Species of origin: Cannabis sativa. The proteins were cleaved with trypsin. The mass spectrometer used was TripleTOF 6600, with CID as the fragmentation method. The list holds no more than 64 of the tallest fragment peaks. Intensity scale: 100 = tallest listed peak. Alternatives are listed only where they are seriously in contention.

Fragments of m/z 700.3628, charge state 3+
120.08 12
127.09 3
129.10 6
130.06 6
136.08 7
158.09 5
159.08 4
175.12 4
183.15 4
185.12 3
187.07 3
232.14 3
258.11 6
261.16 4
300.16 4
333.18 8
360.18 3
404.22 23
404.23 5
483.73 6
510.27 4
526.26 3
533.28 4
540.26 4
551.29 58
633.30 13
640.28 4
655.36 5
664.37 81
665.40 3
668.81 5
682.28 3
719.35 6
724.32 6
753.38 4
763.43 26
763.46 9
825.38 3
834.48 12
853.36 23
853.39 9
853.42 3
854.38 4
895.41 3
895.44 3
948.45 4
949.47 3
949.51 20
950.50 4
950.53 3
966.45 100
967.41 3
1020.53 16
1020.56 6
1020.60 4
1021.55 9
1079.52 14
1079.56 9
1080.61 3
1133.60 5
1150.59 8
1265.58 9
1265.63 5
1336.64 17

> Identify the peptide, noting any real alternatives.
1. AITDHGEELIADAVLFATGR (99%)

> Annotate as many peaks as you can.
[(175.12, "y1"), (232.14, "y2"), (333.18, "y3"), (404.22, "y4"), (551.29, "y5"), (664.37, "y6"), (763.43, "y7"), (834.48, "y8"), (949.51, "y9"), (1020.56, "y10"), (1133.60, "y11"), (185.12, "b2"), (724.32, "b7"), (853.36, "b8"), (966.45, "b9"), (483.73, "b9²⁺"), (1079.52, "b10"), (540.26, "b10²⁺"), (1150.59, "b11"), (1265.58, "b12"), (633.30, "b12²⁺"), (1336.64, "b13"), (668.81, "b13²⁺"), (158.09, "y1-NH3"), (533.28, "y5-H2O"), (949.47, "y18-NH3²⁺"), (948.45, "b9-H2O"), (258.11, "ADA internal"), (261.16, "LF internal"), (120.08, "imm F")]

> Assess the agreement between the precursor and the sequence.
We calculate m/z 700.3638, so the error is -1.4 ppm.

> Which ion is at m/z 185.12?
At m/z 185.12 the ion is b2, which denotes the first 2 residues (AI), charge 1+.

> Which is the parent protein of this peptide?
Glutathione reductase (A0A803Q2R4), residues 276 to 295 (not unique: other genes encoding it, 2).

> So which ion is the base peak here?
The signal at m/z 966.45 is annotated b9: the first 9 residues (AITDHGEEL), charge 1+.